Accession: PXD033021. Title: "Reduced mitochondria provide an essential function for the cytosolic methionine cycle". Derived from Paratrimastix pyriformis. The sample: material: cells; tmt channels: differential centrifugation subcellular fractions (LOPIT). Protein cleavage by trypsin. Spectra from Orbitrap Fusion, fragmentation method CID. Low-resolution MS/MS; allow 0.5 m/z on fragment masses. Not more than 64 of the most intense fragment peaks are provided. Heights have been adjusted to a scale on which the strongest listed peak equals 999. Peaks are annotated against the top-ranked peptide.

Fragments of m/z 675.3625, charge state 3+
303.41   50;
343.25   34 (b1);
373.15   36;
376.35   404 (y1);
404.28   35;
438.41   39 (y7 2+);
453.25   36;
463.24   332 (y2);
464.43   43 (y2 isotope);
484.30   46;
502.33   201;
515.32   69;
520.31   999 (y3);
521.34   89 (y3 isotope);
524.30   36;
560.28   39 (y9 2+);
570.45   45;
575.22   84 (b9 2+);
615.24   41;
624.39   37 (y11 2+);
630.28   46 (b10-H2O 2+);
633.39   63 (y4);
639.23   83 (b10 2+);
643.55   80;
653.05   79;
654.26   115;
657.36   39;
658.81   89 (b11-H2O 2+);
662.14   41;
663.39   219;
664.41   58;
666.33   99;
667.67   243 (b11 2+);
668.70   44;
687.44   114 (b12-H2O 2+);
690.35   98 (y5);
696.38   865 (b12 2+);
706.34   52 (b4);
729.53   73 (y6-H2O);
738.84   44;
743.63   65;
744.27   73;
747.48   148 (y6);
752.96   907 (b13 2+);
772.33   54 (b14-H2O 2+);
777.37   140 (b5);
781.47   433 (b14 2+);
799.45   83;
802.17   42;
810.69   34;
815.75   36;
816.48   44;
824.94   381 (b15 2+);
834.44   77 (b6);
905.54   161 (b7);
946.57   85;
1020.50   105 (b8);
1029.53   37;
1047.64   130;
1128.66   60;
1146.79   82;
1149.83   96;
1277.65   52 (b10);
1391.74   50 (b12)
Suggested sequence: [+229.1629]-LFDTAGADEQGGLGSK[+229.1629] [99%]
Modified residues: a TMT 6/10/11-plex tag on the N-terminus and a TMT 6/10/11-plex tag on K16 | Backbone bonds with an ion: 13 of 15 | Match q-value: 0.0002 | Residues whose order the peaks leave open: F2-T4